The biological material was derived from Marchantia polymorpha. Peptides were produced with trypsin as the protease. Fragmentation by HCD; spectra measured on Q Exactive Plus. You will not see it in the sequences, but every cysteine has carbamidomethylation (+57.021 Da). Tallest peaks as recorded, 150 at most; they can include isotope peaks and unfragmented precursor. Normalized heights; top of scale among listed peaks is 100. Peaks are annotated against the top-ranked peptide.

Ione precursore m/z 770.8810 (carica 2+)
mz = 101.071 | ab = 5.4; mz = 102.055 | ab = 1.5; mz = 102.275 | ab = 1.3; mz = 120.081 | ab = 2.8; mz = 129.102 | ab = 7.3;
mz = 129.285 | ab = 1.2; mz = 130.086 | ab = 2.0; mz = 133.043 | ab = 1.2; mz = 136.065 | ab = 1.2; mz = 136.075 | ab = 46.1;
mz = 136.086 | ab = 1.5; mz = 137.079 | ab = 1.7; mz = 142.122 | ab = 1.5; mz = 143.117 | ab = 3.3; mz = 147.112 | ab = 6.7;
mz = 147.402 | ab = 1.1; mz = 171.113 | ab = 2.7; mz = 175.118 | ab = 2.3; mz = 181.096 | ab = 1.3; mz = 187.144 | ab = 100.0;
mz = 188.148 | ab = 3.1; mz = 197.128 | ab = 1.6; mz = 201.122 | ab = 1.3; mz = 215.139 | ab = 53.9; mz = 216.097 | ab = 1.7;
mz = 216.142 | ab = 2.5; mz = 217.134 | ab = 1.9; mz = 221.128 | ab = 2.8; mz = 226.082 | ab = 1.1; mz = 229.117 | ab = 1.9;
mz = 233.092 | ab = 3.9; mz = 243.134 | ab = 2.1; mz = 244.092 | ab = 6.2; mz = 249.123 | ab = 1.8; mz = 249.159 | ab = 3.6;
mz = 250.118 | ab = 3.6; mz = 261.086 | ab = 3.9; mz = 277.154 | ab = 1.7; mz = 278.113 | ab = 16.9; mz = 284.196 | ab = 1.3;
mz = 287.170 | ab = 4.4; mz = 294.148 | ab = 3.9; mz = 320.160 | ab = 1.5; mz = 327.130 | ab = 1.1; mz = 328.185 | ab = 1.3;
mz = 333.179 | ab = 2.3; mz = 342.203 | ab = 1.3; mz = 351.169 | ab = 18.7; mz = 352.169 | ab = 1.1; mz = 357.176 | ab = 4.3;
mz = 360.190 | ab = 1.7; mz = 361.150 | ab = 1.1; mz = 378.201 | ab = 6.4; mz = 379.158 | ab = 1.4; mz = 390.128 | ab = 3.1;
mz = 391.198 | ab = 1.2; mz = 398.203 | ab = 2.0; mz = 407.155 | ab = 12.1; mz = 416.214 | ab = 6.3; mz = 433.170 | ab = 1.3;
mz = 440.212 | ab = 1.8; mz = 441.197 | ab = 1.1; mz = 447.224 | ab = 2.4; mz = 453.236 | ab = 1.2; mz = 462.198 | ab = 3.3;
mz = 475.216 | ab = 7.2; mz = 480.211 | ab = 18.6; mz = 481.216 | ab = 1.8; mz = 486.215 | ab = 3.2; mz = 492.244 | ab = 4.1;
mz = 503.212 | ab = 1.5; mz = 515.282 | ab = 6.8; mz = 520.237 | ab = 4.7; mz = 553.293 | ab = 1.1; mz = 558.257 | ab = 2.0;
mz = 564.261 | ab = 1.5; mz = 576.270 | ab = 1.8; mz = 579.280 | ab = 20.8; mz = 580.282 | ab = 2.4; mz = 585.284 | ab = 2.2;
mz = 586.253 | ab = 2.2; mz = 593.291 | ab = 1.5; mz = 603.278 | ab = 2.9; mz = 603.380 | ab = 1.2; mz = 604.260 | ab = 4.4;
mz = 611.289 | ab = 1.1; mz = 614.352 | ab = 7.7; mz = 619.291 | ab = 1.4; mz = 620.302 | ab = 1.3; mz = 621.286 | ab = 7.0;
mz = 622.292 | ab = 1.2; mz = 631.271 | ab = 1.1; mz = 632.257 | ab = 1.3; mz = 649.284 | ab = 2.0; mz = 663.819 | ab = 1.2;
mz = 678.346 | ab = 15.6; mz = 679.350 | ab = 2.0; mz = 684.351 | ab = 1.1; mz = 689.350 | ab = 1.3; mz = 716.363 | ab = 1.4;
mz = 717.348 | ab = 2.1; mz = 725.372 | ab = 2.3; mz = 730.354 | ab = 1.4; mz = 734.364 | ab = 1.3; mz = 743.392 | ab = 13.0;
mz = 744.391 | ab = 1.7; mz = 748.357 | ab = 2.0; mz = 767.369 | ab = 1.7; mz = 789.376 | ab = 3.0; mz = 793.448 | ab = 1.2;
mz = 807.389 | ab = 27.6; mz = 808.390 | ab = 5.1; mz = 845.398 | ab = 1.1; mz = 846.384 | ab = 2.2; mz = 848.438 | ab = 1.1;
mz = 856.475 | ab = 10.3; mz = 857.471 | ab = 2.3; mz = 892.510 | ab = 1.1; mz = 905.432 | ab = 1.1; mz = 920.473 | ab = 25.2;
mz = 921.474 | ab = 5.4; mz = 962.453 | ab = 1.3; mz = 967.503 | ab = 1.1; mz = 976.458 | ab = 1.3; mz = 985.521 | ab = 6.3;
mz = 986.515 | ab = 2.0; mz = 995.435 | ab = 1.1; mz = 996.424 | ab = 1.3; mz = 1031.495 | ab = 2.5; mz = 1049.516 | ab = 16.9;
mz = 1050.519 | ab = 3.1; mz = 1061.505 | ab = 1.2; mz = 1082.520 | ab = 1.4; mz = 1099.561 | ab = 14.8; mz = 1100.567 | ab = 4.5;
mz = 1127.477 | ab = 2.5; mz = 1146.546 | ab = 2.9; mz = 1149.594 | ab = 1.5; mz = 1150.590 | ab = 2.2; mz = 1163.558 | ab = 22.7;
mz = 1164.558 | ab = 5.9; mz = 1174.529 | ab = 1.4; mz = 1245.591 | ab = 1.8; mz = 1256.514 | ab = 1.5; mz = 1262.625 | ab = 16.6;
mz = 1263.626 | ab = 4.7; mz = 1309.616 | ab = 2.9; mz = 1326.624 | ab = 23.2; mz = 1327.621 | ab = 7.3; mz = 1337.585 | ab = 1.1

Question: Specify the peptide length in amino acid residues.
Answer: A total of 13 residues.

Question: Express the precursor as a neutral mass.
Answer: A neutral mass of 1539.747 Da follows from (m/z − 1.00728) × 2.

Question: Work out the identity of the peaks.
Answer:
imm(E)	102.055
y1-H2O	129.102
y1-NH3	130.086
imm(Y)	136.075
imm(Y) 13C	137.079
y1	147.112
a2	187.144
a2 13C	188.148
b2-H2O	197.128
internal EV-CO	201.122
b2	215.139
internal NE-CO	216.097
b2 13C	216.142
internal NE-H2O	226.082
internal EV	229.117
internal EL	243.134
internal NE	244.092
internal LY-CO	249.159
internal YN-CO	250.118
internal LY	277.154
internal YN	278.113
y3-CH4SO	287.170
y2	294.148
internal EVV	328.185
internal LEV	342.203
y3	351.169
y3 13C	352.169
internal NEL	357.176
b3-H2O	360.190
b3	378.201
internal LYN	391.198
internal YNE	407.155
y4-CH4SO	416.214
y4-H2O	462.198
b4-NH3	475.216
y4	480.211
y4 13C	481.216
internal NELE	486.215
b4	492.244
y5-CH4SO	515.282
internal LYNE	520.237
y5	579.280
y5 13C	580.282
a5	593.291
b5-H2O	603.278
b5-NH3	604.260
y6-CH4SO	614.352
b5	621.286
b5 13C	622.292
y11++	663.819
y6	678.346
y6 13C	679.350
b6-H2O	716.363
b6-NH3	717.348
b6	734.364
y7-CH4SO	743.392
y7-CH4SO 13C	744.391
y7-H2O	789.376
y7	807.389
y7 13C	808.390
b7-H2O	845.398
b7-NH3	846.384
y8-CH4SO	856.475
y8-CH4SO 13C	857.471
y8	920.473
y8 13C	921.474
y9-CH4SO	985.521
y9-H2O	1031.495
y9	1049.516
y9 13C	1050.519
y10-CH4SO	1099.561
y10-CH4SO 13C	1100.567
y10	1163.558
y10 13C	1164.558
y11-CH4SO	1262.625
y11-CH4SO 13C	1263.626
y11	1326.624
y11 13C	1327.621

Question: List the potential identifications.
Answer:
- TLYNELEVVEGM(+15.99)K - firm, 99%

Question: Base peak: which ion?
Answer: The peak at m/z 187.144 comes from a2, that is, the first 2 residues (TL), charge 1+, minus CO.

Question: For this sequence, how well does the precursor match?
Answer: Calc. m/z 770.8818, error -1.0 ppm.

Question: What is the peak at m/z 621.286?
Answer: The m/z 621.286 peak is b5, meaning the first 5 residues (TLYNE), charge 1+.

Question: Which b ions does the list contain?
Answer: b2, b3, b4, b5 and b6.